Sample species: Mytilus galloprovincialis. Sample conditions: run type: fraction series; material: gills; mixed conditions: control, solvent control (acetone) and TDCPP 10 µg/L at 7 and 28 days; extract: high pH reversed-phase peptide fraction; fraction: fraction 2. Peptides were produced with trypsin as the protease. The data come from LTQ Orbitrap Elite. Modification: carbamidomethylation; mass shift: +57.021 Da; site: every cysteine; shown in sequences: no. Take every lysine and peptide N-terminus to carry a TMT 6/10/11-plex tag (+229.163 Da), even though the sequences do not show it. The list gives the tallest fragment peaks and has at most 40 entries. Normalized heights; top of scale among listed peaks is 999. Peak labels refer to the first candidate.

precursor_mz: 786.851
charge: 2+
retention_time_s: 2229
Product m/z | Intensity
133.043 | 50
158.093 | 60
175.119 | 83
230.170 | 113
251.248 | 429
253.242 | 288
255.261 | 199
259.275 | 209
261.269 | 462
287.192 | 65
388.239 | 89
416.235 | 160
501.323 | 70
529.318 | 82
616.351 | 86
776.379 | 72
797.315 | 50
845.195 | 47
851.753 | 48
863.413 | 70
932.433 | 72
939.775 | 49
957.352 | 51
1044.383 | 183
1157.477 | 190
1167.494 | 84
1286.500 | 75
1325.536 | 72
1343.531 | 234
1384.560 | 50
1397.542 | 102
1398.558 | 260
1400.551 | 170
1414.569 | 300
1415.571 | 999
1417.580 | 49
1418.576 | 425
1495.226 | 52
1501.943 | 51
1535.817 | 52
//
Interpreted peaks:
175.119: y1
797.315: y8
957.352: y9
1044.383: y10
1157.477: y11
1286.500: y12
287.192: b1
416.235: b2
529.318: b3
616.351: b4
776.379: b5
863.413: b6
1167.494: b9
158.093: y1-NH3
932.433: b7-H2O
388.239: a2
501.323: a3
133.043: imm(C(cam))
230.170: tag ion
Top hit: GEISCSSCGSSGR
Estimated confidence: confident
Modified residues: only the fixed ones; Formula: C56[13C]4H102N19[15N]O25S2; Theoretical neutral mass: 1571.6871 Da; Bonds covered: 8 of 12